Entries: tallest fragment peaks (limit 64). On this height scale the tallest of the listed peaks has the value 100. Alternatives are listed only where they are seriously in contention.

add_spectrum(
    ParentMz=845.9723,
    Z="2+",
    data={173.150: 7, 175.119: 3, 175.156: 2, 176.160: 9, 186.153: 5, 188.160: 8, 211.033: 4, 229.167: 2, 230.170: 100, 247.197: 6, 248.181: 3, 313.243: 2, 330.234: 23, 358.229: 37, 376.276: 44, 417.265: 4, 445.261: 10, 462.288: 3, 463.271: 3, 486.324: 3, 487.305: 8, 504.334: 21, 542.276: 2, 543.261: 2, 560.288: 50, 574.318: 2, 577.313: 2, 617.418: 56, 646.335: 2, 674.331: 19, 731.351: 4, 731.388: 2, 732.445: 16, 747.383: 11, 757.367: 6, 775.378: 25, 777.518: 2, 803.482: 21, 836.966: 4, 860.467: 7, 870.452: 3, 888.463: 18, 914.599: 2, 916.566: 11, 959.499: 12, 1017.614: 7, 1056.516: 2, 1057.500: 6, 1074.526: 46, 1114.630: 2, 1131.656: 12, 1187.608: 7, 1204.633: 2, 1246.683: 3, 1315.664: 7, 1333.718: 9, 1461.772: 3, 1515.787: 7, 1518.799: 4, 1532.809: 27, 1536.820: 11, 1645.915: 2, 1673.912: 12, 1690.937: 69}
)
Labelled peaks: 376.276 (y1) | 504.334 (y2) | 617.418 (y3) | 732.445 (y4) | 803.482 (y5) | 916.566 (y6) | 1017.614 (y7) | 1131.656 (y8) | 1246.683 (y9) | 1333.718 (y10) | 358.229 (b1) | 445.261 (b2) | 560.288 (b3) | 674.331 (b4) | 775.378 (b5) | 888.463 (b6) | 959.499 (b7) | 1074.526 (b8) | 1187.608 (b9) | 1315.664 (b10) | 486.324 (y2-H2O) | 487.305 (y2-NH3) | 1114.630 (y8-NH3) | 542.276 (b3-H2O) | 543.261 (b3-NH3) | 757.367 (b5-H2O) | 870.452 (b6-H2O) | 1056.516 (b8-H2O) | 1057.500 (b8-NH3) | 330.234 (a1) | 417.265 (a2) | 646.335 (a4) | 747.383 (a5) | 860.467 (a6) | 836.966 (precursor-H2O(2+)) | 1690.937 (precursor) | 230.170 (tag ion)
What it could be:
1) [TMT6plex]-QSDNTLADLQK[TMT6plex]: 0.99
Modified residues: a TMT 6/10/11-plex tag on the N-terminus and a TMT 6/10/11-plex tag on K11
Calculated mass: 1689.9303 Da
Precursor error: -0.2 ppm
Share of listed intensity explained: 83%
Precursor neutral mass: 1689.930 Da

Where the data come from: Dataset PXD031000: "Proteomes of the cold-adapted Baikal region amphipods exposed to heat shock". Recorded for this sample: organism: Eulimnogammarus verrucosus; material: whole body; mixed conditions: heat shock (24.6 °C, 24 h), control 6 °C before and after exposition, pooled reference. Proteolytic enzyme: trypsin. Which instrument? Q Exactive. Peaks come from MaxQuant's processed lists, in which most multiply charged fragments are given as 1+.